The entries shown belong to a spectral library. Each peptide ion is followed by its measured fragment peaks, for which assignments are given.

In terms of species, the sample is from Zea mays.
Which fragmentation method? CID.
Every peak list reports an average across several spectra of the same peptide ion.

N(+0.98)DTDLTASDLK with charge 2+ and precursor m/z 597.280
203.0622	4	a(2)
231.0561	10	b(2)
260.1902	8	y(2)
314.0929	8	b(3)-18
332.1020	10	b(3)
375.1440	6	internal TASD
375.2171	6	y(3)
411.1064	6	?
429.1173	17	b(4)-18
447.1282	29	b(4)
462.2475	16	y(4)
470.2163	4	?
473.2384	3	y(9)-18^2+
514.2051	5	?
515.2758	2	y(5)-18
530.1620	2	?
532.2154	6	a(5)
533.2837	36	y(5)
542.2006	7	b(5)-18
560.2117	10	b(5)
579.2594	4	?
588.2656	13	precursor-18^2+
603.2494	4	?
616.3204	6	y(6)-18
634.3307	100	y(6)
643.2487	7	b(6)-18
656.3057	10	?
661.2596	7	b(6)
686.2858	3	?
714.2832	6	b(7)-18
729.4044	5	y(7)-18
747.4133	60	y(7)
809.3418	10	?
844.4318	7	y(8)-18
862.4391	59	y(8)
945.4746	6	y(9)-18
963.4859	36	y(9)
967.4092	11	?
1078.5084	5	y(10)
Estimated confidence: confident

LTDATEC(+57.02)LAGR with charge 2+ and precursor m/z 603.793
187.1408	2	a(2)
215.1359	7	b(2)
217.0789	4	internal TD
272.1667	4	?
303.1731	8	y(3)
312.1494	13	b(3)-18
330.1622	14	b(3)
371.1515	6	?
373.2021	4	a(4)
389.1652	4	internal TDAT
399.1443	3	?
401.1960	10	b(4)
403.6889	4	y(7)^2+
416.2561	11	y(4)
430.2027	4	y(8)-18^2+
449.7363	2	?
484.2352	4	b(5)-18
487.7133	5	y(9)-18^2+
500.1921	4	?
502.2419	5	b(5)
518.2027	5	?
529.2347	3	?
538.2351	3	y(10)-18^2+
547.2425	11	y(10)^2+
559.7747	11	?
576.2832	47	y(5)
594.7805	16	precursor-18^2+
613.2714	6	b(6)-18
678.2299	2	?
687.3148	4	y(6)-18
705.3241	62	y(6)
746.3666	5	?
762.3489	3	?
788.3642	3	y(7)-18
789.3609	3	?
791.3140	3	b(7)
793.3792	3	?
803.4306	1	?
806.3708	85	y(7)
857.3947	2	?
859.3991	4	y(8)-18
862.3490	2	?
874.4249	7	?
877.4084	50	y(8)
897.4638	6	?
934.4564	3	?
974.4238	10	y(9)-18
992.4322	100	y(9)
1021.4940	6	?
1022.4977	6	?
1075.4670	5	y(10)-18
1093.4832	36	y(10)
1103.4639	9	?
Estimated confidence: confident

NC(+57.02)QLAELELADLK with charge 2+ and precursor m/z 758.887
275.0755	26	b(2)
375.2178	14	y(3)
386.1065	14	b(3)-17
403.1325	56	b(3)
446.2535	20	y(4)
488.2215	10	a(4)
499.1893	9	b(4)-17
516.2161	43	b(4)
559.3362	22	y(5)
570.2255	9	b(5)-17
587.2509	18	b(5)
661.3441	20	?
671.3152	6	?
688.3783	33	y(6)
693.3455	8	y(12)-17^2+
693.8451	9	y(12)-17^2+ iso1
699.2657	7	b(6)-17
701.8550	18	y(12)^2+
716.2937	17	b(6)
741.8538	9	?
742.3507	14	?
749.8725	10	precursor-18^2+
750.3665	15	precursor-17^2+
760.8780	75	?
801.4592	44	y(7)
829.3757	9	b(7)
930.5020	56	y(8)
958.4183	9	b(8)
1001.5373	100	y(9)
1114.6212	48	y(10)
1124.6049	6	?
1225.6548	8	y(11)-17
1242.6808	25	y(11)
Estimated confidence: confident